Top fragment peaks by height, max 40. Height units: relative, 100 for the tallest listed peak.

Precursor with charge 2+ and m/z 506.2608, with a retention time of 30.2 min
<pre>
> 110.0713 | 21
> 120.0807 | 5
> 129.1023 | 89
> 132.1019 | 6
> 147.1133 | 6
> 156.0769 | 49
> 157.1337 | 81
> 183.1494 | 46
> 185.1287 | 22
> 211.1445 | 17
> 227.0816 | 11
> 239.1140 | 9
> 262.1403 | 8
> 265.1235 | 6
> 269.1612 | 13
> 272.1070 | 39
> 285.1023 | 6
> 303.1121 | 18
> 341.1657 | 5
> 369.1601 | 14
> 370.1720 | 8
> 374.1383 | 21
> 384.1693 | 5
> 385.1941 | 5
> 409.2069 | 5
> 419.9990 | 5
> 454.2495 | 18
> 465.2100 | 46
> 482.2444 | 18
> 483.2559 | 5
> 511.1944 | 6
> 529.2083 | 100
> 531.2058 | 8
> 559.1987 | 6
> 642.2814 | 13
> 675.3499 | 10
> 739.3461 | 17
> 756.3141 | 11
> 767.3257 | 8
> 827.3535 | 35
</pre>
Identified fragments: y1 at 132.1019 | y6²⁺ at 385.1941 | b6 at 767.3257 | b6²⁺ at 384.1693 | immonium H at 110.0713
Top candidate: KNHEEELL
Reliability: 50%
Neutral mass: 1010.507 Da

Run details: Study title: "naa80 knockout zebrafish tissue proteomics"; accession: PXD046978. Species sampled: Danio rerio. Experimental condition: material: gut; genotype: wild type. Protease used: trypsin. For these measurements the instrument was Orbitrap Exploris 480 and fragmentation was done by HCD.